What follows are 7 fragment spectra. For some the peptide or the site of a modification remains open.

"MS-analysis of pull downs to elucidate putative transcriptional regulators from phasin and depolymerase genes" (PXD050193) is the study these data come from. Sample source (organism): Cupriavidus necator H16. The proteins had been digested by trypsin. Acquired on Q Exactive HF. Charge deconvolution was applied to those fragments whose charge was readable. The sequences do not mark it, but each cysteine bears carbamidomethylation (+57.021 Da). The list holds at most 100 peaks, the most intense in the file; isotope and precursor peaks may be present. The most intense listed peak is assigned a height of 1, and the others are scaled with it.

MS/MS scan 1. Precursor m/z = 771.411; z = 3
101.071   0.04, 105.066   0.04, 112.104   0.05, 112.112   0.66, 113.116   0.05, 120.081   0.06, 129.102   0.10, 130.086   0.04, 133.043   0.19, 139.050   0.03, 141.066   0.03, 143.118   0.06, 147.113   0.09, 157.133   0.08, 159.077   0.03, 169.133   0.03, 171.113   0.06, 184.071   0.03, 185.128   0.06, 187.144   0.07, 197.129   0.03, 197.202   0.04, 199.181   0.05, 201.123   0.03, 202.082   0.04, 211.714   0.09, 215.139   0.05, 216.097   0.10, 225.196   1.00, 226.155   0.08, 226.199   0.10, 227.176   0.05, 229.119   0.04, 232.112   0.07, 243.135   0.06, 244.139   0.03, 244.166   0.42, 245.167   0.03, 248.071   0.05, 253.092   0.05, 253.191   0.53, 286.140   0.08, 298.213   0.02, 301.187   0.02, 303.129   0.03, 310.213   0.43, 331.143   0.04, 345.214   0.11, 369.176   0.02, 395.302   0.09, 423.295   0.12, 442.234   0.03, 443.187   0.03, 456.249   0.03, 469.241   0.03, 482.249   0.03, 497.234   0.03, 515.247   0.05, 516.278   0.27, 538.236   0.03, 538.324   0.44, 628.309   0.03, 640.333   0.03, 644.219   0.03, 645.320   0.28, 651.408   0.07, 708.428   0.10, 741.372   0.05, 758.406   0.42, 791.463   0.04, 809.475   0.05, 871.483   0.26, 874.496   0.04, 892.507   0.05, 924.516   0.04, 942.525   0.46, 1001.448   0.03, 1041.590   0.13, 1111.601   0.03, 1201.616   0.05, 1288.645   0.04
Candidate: no reliable match
Precursor neutral mass: 2311.211 Da

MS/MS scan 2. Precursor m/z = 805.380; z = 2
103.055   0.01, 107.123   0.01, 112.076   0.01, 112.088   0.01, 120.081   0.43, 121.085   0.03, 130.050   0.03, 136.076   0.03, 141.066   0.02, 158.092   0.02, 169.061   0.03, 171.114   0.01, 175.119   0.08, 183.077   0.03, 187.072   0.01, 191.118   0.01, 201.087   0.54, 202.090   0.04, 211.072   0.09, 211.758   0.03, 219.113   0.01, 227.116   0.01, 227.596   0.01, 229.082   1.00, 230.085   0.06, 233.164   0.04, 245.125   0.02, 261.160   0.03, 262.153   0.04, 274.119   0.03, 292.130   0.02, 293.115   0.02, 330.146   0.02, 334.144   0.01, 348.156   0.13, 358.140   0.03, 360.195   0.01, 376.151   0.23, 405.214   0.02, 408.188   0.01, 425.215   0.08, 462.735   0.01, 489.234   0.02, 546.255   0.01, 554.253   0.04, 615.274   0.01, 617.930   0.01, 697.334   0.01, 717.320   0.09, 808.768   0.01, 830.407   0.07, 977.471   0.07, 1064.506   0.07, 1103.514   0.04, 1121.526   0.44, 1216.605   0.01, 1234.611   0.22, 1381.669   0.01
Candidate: no confident match
Precursor neutral mass: 1608.745 Da

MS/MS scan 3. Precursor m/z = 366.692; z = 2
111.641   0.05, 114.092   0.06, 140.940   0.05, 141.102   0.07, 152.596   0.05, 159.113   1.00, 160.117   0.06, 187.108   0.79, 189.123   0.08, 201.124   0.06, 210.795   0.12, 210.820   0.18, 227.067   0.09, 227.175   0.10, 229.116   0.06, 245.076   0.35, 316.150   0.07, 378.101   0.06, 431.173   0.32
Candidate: SVEDILG
Match confidence: low, 60%
Precursor neutral mass: 731.369 Da
Ion assignments:
* 159.113 = a2
* 187.108 = b2
* 245.076 = internal ED
* 431.173 = b4
* 227.175 = internal IL
* 227.067 = internal ED-18
* 189.123 = y2
* 316.150 = b3
* 201.124 = internal VE-28
* 160.117 = a2 isotope
* 229.116 = internal VE

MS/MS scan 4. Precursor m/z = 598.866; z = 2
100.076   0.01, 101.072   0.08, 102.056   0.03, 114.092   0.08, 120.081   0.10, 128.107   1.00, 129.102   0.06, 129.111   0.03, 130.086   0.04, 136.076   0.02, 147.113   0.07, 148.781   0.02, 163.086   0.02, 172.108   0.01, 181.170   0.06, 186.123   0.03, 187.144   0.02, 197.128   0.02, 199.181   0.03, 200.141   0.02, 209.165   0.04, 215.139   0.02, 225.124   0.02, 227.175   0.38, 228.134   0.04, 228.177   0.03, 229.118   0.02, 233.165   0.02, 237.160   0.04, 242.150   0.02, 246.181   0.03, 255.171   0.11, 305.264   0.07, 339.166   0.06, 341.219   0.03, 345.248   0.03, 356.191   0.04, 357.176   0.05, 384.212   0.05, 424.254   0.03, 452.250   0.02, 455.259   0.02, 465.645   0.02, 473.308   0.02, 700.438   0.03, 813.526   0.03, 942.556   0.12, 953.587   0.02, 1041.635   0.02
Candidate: none found
Precursor neutral mass: 1195.717 Da

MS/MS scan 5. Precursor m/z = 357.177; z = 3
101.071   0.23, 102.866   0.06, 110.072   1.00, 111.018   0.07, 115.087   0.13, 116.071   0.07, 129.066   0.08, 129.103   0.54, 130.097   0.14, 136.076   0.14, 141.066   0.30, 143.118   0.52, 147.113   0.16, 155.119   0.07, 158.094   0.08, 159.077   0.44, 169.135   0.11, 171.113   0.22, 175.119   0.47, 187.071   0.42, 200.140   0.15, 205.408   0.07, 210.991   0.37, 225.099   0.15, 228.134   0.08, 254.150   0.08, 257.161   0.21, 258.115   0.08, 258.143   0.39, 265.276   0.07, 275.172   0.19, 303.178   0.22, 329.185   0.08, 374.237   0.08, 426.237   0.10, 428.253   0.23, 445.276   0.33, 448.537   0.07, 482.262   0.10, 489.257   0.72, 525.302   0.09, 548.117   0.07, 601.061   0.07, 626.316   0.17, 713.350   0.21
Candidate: VADASHWQR
Match confidence: high, 95%
Modifications: none
Elemental formula: C46H68N16O14
Theoretical neutral mass: 1068.5101 Da
Backbone bonds with an ion: 6 of 8
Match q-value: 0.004
Species: Cupriavidus necator
Precursor neutral mass: 1068.509 Da
Ion assignments:
* 110.072 = immonium H
* 489.257 = y3
* 143.118 = a2
* 175.119 = y1
* 159.077 = internal AS
* 187.071 = internal AD
* 258.143 = a3
* 141.066 = internal AS-18
* 101.071 = immonium Q
* 303.178 = y2
* 171.113 = b2
* 713.350 = y5
* 626.316 = y4
* 225.099 = internal SH
* 158.094 = y1-17

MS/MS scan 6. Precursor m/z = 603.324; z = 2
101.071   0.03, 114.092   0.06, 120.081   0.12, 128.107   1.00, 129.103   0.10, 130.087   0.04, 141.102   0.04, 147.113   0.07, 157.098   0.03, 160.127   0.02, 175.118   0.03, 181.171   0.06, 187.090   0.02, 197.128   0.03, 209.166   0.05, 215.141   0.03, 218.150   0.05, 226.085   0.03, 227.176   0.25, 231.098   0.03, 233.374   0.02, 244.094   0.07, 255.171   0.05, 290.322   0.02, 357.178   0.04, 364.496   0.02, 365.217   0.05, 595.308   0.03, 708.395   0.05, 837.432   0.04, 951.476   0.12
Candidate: not identified
Precursor neutral mass: 1204.633 Da

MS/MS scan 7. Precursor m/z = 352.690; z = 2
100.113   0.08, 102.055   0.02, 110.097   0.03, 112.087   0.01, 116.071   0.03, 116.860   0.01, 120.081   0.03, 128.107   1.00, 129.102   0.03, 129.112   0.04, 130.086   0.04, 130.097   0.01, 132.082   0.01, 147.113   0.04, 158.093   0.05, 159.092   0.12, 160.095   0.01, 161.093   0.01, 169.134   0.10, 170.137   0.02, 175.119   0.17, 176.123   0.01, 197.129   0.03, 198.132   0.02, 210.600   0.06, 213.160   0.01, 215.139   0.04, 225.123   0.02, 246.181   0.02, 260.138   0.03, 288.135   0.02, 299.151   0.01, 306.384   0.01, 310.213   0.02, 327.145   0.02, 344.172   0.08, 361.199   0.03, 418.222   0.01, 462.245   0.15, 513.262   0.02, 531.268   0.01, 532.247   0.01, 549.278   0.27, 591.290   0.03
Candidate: no reliable match
Precursor neutral mass: 703.365 Da